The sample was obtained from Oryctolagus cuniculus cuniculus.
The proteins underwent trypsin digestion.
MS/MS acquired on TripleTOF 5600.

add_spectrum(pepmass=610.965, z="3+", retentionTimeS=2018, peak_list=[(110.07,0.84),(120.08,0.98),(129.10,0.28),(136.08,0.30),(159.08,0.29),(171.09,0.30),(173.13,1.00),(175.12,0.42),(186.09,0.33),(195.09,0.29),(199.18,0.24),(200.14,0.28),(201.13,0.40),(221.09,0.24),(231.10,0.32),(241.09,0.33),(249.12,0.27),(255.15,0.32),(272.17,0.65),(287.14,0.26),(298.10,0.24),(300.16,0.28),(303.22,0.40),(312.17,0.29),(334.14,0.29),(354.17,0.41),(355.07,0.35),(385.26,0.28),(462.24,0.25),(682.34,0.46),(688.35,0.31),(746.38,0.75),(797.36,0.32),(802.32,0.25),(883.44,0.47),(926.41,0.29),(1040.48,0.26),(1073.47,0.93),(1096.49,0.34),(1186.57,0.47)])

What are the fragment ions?
Imm-H at 110.07 | Imm-F at 120.08 | y1 at 175.12 | y2-NH3 at 255.15 | y2 at 272.17 | y3 at 385.26 | y5 at 682.34 | y6 at 797.36 | y7 at 926.41 | y8 at 1073.47 | y9 at 1186.57

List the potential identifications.
ASSTANLIFEDC(cam)HIPR
Match probability: 0.99
Alternative assignments: none found

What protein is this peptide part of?
Short-chain specific acyl-CoA dehydrogenase, mitochondrial (ACADS, A0A5F9C8K0), residues 434 to 449.